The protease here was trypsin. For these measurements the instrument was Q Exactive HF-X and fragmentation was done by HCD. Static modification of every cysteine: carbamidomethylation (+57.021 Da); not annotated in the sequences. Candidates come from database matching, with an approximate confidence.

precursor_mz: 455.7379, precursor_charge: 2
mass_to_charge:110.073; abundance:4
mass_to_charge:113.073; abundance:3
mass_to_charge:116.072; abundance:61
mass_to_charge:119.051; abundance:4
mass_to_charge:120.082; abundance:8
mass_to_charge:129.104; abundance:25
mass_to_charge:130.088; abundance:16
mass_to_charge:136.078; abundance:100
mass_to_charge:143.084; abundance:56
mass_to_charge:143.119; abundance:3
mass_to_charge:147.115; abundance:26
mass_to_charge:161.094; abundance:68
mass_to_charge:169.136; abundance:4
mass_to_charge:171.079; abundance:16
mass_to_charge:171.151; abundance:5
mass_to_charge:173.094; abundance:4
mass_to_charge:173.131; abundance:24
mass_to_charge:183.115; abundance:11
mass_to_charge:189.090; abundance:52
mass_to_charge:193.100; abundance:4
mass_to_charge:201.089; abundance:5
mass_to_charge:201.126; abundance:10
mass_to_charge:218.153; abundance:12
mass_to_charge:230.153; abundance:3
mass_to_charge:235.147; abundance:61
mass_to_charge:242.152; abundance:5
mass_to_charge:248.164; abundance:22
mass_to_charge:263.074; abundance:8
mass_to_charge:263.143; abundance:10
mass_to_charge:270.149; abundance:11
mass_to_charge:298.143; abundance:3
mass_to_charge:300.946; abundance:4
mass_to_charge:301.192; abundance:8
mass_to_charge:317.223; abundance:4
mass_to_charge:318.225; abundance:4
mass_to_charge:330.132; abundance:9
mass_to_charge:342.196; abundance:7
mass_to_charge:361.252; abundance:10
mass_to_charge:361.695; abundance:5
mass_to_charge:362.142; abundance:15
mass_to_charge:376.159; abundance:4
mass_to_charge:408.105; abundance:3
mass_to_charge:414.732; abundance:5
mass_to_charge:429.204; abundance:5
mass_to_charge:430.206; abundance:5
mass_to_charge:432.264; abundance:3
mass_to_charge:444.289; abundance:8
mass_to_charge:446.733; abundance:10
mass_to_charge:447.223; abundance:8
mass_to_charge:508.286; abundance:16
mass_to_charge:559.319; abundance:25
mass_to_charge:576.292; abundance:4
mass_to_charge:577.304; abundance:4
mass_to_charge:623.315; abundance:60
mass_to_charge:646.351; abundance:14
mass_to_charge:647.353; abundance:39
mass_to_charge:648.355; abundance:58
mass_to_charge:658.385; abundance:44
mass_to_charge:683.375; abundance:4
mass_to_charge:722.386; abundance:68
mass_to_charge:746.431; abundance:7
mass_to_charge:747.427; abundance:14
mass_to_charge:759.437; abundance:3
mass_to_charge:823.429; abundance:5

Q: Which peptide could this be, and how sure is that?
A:
* STVDM[Oxidation]ITK (near certain, 99%)

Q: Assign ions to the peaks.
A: 147.115 -> y_1; 248.164 -> y_2; 361.252 -> y_3; 508.286 -> y_4; 623.315 -> y_5; 722.386 -> y_6; 361.695 -> y_6²⁺; 823.429 -> y_7; 189.090 -> b_2; 129.104 -> y_1-H2O; 130.088 -> y_1-NH3; 230.153 -> y_2-H2O; 444.289 -> y_4-CH4SO; 559.319 -> y_5-CH4SO; 658.385 -> y_6-CH4SO; 759.437 -> y_7-CH4SO; 171.079 -> b_2-H2O; 270.149 -> b_3-H2O; 161.094 -> a_2; 446.733 -> prec-H2O²⁺; 447.223 -> prec-NH3²⁺; 362.142 -> int VDM[Oxidation]; 376.159 -> int DM[Oxidation]I

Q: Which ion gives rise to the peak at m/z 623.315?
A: m/z 623.315 is due to y_5, that is, the last 5 residues (DMITK), charge 1+.